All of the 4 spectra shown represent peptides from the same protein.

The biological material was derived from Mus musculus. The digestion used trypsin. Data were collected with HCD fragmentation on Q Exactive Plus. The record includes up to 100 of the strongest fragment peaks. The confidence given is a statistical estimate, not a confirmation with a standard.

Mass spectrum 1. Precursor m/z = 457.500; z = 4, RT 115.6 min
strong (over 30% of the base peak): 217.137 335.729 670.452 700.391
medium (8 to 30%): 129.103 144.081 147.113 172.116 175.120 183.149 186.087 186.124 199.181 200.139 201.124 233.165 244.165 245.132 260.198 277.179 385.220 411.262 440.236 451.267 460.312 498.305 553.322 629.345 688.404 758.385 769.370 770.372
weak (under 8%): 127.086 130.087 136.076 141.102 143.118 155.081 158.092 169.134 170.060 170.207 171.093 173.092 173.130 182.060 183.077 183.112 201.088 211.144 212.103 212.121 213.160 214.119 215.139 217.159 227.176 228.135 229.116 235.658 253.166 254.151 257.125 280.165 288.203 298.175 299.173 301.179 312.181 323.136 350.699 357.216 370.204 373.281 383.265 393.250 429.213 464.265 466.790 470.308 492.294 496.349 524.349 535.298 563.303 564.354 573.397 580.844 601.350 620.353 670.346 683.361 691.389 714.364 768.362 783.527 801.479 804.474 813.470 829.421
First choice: LRDLMEAANIFLQHR (confidence 99%)
Assignments: 175.120 [y(1)], 312.181 [y(2)], 440.236 [y(3)], 553.322 [y(4)], 700.391 [y(5)], 350.699 [y(5)++], 813.470 [y(6)], 464.265 [y(7)++], 535.298 [y(9)++], 385.220 [b(3)], 498.305 [b(4)], 629.345 [b(5)], 758.385 [b(6)], 829.421 [b(7)], 158.092 [y(1)-NH3], 683.361 [y(5)-NH3], 253.166 [b(2)-NH3], 127.086 [b(2)-NH3++], 470.308 [a(4)], 601.350 [a(5)], 257.125 [int AAN], 299.173 [int ANI]

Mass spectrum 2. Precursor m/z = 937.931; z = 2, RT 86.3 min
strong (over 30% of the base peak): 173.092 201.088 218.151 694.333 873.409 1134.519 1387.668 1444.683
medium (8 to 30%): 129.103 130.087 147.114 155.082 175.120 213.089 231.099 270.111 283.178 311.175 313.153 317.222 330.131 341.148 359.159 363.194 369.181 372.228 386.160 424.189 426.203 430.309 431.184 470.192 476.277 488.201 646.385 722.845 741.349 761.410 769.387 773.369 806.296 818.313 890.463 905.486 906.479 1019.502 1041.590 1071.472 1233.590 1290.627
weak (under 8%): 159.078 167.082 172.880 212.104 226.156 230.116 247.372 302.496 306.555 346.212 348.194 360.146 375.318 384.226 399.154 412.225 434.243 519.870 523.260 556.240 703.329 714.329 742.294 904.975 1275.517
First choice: AEETGPGVDEEDSELVAK (confidence 99%)
Assignments: 147.114 [y(1)], 218.151 [y(2)], 317.222 [y(3)], 430.309 [y(4)], 646.385 [y(6)], 761.410 [y(7)], 890.463 [y(8)], 1019.502 [y(9)], 1134.519 [y(10)], 1233.590 [y(11)], 1290.627 [y(12)], 1387.668 [y(13)], 694.333 [y(13)++], 1444.683 [y(14)], 722.845 [y(14)++], 773.369 [y(15)++], 201.088 [b(2)], 330.131 [b(3)], 431.184 [b(4)], 488.201 [b(5)], 741.349 [b(8)], 129.103 [y(1)-H2O], 130.087 [y(1)-NH3], 873.409 [y(8)-NH3], 714.329 [y(14)-NH3++], 470.192 [b(5)-H2O], 173.092 [a(2)], 155.082 [int GP], 159.078 [int TG], 212.104 [int GPG], 213.089 [int ET-H2O], 231.099 [int ET], 311.175 [int GPGV], 313.153 [int TGPG], 369.181 [int PGVD]

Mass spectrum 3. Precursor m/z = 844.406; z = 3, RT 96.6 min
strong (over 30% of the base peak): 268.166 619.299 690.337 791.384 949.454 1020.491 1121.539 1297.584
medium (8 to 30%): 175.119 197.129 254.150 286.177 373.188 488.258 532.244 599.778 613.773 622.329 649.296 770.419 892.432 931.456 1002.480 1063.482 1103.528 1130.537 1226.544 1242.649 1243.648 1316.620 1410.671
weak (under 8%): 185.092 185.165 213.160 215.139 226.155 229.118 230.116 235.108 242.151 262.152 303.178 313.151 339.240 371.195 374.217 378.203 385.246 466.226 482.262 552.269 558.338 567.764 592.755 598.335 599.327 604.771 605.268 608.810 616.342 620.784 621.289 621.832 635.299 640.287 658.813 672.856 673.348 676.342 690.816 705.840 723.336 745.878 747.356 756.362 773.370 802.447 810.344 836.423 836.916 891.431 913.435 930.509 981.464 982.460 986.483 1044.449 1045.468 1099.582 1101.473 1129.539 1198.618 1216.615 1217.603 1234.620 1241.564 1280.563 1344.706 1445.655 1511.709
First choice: GPVLDGHNTGDYALTAGTTAMNAQR (confidence 99%)
Assignments: 175.119 [y(1)], 303.178 [y(2)], 374.217 [y(3)], 488.258 [y(4)], 619.299 [y(5)], 690.337 [y(6)], 791.384 [y(7)], 892.432 [y(8)], 949.454 [y(9)], 1020.491 [y(10)], 1121.539 [y(11)], 1234.620 [y(12)], 254.150 [b(3)], 482.262 [b(5)], 676.342 [b(7)], 891.431 [b(9)], 1063.482 [b(11)], 532.244 [b(11)++], 1226.544 [b(12)], 613.773 [b(12)++], 1297.584 [b(13)], 649.296 [b(13)++], 1410.671 [b(14)], 705.840 [b(14)++], 1511.709 [b(15)], 756.362 [b(15)++], 1002.480 [y(10)-H2O], 1103.528 [y(11)-H2O], 552.269 [y(11)-H2O++], 1216.615 [y(12)-H2O], 1217.603 [y(12)-NH3], 608.810 [y(12)-H2O++], 1045.468 [b(11)-H2O], 604.771 [b(12)-H2O++], 605.268 [b(12)-NH3++], 1280.563 [b(13)-NH3], 640.287 [b(13)-H2O++], 747.356 [b(15)-H2O++], 226.155 [a(3)], 185.165 [int VL-CO], 197.129 [int PV], 213.160 [int VL], 215.139 [int LT], 229.118 [int LD], 230.116 [int TAG], 235.108 [int YA], 268.166 [int ALT-H2O], 286.177 [int ALT]

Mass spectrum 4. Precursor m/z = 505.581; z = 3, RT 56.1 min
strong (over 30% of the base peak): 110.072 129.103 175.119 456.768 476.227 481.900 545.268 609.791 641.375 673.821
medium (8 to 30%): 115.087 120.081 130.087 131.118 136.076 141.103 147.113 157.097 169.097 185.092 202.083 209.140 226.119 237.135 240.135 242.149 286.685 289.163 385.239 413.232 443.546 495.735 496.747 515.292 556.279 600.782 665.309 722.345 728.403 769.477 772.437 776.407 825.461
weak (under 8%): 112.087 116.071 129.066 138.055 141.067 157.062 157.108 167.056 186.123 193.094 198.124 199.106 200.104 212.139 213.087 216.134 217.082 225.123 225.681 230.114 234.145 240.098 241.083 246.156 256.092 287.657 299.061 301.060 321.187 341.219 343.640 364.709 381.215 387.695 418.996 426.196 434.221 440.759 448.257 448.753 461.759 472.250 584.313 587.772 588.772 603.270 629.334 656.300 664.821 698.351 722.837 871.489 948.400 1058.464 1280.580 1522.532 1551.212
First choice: APQEVSEAERENR (confidence 99%)
Assignments: 175.119 [y(1)], 289.163 [y(2)], 287.657 [y(4)++], 387.695 [y(6)++], 495.735 [y(8)++], 545.268 [y(9)++], 609.791 [y(10)++], 673.821 [y(11)++], 722.345 [y(12)++], 481.900 [y(12)+++], 169.097 [b(2)], 426.196 [b(4)], 157.108 [y(1)-H2O], 600.782 [y(10)-H2O++], 664.821 [y(11)-H2O++], 665.309 [y(11)-NH3++], 141.103 [a(2)], 112.087 [imm. R-NH3]

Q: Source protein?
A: Midasin (Mdn1, A2ANY6).